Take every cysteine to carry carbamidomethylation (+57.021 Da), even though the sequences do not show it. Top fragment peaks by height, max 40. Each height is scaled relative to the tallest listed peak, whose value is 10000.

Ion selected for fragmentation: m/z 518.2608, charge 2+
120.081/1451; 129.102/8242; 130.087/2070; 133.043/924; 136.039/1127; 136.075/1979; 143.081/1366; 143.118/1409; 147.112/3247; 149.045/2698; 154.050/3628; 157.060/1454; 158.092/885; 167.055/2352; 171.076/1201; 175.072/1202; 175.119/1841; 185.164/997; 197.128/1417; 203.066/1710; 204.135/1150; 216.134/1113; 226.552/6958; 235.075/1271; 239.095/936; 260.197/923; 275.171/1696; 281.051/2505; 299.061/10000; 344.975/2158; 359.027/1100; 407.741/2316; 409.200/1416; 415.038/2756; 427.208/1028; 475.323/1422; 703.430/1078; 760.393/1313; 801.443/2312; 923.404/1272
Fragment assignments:
147.112,y1 +K
204.135,y2 +G
275.171,y3 +A
801.443,y8
235.075,b2 +SM(ox)
129.102,y1-18
130.087,y1-17
171.076,b2-64
Match: SM(ox)NGLELAGK, likely, 75%
Precursor neutral mass: 1034.507 Da

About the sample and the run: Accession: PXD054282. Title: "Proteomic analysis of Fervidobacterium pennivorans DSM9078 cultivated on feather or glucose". The sample was obtained from Fervidobacterium pennivorans DSM 9078. Recorded for this sample: strain: DSM 9078; genome: CP003260. Proteins were proteolysed with trypsin. The measurements were made on Orbitrap Exploris 480.